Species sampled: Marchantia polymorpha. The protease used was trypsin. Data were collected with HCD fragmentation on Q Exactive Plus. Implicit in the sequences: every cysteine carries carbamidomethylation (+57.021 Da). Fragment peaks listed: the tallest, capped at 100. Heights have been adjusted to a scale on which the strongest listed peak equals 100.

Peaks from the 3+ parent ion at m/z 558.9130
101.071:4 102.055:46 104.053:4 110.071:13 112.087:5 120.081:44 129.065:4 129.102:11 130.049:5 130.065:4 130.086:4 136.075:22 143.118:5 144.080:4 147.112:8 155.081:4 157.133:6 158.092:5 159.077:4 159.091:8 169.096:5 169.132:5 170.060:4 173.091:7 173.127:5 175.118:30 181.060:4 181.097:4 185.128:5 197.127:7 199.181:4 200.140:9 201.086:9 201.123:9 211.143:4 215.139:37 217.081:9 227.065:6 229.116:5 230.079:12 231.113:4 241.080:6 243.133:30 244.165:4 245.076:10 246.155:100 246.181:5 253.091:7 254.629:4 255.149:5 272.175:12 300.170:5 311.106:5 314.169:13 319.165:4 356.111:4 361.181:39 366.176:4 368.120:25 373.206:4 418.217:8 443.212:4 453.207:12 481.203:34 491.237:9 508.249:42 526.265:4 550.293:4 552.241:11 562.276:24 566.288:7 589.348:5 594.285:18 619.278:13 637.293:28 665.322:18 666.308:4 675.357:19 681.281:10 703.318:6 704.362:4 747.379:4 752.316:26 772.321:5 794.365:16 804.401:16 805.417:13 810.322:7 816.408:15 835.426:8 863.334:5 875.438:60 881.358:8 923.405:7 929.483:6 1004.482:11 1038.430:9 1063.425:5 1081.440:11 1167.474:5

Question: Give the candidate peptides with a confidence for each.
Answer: IDDHIAEEDEFDAR
Estimated probability: 99%

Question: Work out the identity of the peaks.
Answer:
  102.055 imm(E)
  110.071 imm(H)
  112.087 imm(R-NH3)
  120.081 imm(F)
  157.133 IA-CO internal
  158.092 y1-NH3
  173.091 AE-CO internal
  175.118 y1
  181.097 y3(2+)
  185.128 IA internal
  201.086 AE internal
  201.123 a2
  217.081 ED-CO internal
  227.065 ED-H2O internal
  229.116 b2
  245.076 ED internal
  246.155 y2
  253.091 DH internal
  254.629 y4(2+)
  314.169 IAE internal
  361.181 y3
  366.176 DHI internal
  368.120 DDH internal
  443.212 IAEE internal
  453.207 b8-H2O(2+)
  481.203 b4
  508.249 y4
  566.288 a5
  594.285 b5
  619.278 y5-H2O
  637.293 y5
  665.322 b6
  752.316 y6
  772.321 y13-H2O(2+)
  794.365 b7
  881.358 y7
  923.405 b8
  1038.430 b9
  1063.425 y9-H2O
  1081.440 y9
  1167.474 b10

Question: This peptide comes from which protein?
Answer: BZIP domain-containing protein (Mp_1g12700, A0AAF6APG6), residues 112 to 125 (not unique: other genes encoding it, 1).

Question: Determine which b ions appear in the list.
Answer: b2, b4, b5, b6, b7, b8, b9 and b10.

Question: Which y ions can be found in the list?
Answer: y1, y2, y3, y4, y5, y6, y7 and y9.